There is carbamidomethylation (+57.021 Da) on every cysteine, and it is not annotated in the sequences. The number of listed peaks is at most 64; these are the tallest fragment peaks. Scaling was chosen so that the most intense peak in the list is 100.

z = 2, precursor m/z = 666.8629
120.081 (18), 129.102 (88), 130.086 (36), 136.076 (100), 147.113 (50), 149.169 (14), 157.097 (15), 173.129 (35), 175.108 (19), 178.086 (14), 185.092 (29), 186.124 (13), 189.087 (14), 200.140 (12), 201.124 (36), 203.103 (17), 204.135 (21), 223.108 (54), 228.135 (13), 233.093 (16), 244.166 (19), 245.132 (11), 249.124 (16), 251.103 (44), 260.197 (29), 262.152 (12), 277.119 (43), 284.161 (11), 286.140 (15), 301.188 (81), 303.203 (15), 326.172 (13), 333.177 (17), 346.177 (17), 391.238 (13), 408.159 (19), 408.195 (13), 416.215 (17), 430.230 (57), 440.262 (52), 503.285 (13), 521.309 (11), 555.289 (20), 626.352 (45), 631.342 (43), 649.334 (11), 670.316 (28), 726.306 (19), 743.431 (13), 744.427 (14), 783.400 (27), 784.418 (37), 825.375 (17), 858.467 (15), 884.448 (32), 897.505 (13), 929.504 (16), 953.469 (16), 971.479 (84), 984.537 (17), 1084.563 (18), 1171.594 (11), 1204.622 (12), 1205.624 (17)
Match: KGYSIGTPLDGPK
Conf.: 0.99
Other contenders: -
PTMs: none
Calculated mass: 1331.7085 Da
Precursor mass error: +2.0 ppm
Neutral mass: 1331.711 Da
Order not shown by the fragments: G6-T7, P8-L9
Assigned peaks:
y1-H2O	129.102
y1-NH3	130.086
immonium Y	136.076
y1	147.113
b2	186.124
y2	244.166
y3-NH3	284.161
internal LDG	286.140
y3	301.188
internal PLD	326.172
y4	416.215
y6	626.352
y8	784.418
y9	897.505
y10	984.537
y12	1204.622
y12 13C	1205.624
Likely interfering peptide: TTTTANIGAGLADK [z=2] - b2 203.103, y3 333.177, y5 503.285, y7 631.342, y8 744.427, y9 858.467, y10 929.504

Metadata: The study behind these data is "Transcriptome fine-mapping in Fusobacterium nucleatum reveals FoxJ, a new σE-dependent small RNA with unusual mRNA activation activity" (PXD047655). Biological source: Fusobacterium nucleatum subsp. nucleatum ATCC 23726. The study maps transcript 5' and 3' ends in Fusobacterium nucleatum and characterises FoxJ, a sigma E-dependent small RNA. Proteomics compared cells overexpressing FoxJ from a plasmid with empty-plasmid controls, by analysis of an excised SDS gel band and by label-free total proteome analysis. Conditions of this sample: strain: ATCC 23726; material: cells; genome: NZ_CP028109.1. The proteins were cleaved with trypsin. Instrument: Orbitrap Fusion (fragmentation by HCD).